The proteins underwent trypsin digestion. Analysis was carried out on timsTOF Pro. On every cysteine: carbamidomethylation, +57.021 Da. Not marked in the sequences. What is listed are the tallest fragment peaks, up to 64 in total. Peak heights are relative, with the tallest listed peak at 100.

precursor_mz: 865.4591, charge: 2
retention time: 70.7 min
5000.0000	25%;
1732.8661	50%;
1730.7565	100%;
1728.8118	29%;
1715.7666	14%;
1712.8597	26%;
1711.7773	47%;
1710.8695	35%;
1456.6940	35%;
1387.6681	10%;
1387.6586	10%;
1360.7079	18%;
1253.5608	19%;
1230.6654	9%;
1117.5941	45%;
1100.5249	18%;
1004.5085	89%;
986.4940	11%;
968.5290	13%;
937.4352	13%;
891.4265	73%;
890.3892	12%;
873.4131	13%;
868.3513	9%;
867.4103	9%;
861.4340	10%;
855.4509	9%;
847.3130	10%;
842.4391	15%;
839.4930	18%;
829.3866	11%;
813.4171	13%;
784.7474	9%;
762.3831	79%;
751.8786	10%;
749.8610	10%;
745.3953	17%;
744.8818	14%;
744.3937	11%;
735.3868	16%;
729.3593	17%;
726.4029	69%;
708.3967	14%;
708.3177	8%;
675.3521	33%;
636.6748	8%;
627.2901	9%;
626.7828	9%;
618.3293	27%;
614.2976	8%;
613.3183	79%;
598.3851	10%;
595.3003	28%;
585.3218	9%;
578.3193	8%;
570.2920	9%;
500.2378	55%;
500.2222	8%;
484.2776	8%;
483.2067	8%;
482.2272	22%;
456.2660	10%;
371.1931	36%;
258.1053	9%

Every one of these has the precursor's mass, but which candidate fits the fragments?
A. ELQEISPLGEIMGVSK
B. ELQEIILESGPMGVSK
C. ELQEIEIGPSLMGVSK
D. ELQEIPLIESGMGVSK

Selected: B, ELQEIILESGPMGVSK. Matching the b and y ions to the spectrum gives 6 for A, 14 for B, 7 for C and 6 for D.

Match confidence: confident
Interpreted peaks: 371.1931 = b3, 482.2272 = b4-H2O, 483.2067 = b4-NH3, 484.2776 = LQEI internal, 500.2378 = b4, 585.3218 = a5, 613.3183 = b5, 618.3293 = y6, 675.3521 = y7, 708.3967 = b6-H2O, 726.4029 = b6, 735.3868 = y14-H2O^2, 744.3937 = y14^2, 762.3831 = y8, 839.4930 = b7, 873.4131 = y9-H2O, 891.4265 = y9, 968.5290 = b8, 986.4940 = y10-H2O, 1004.5085 = y10, 1117.5941 = y11, 1230.6654 = y12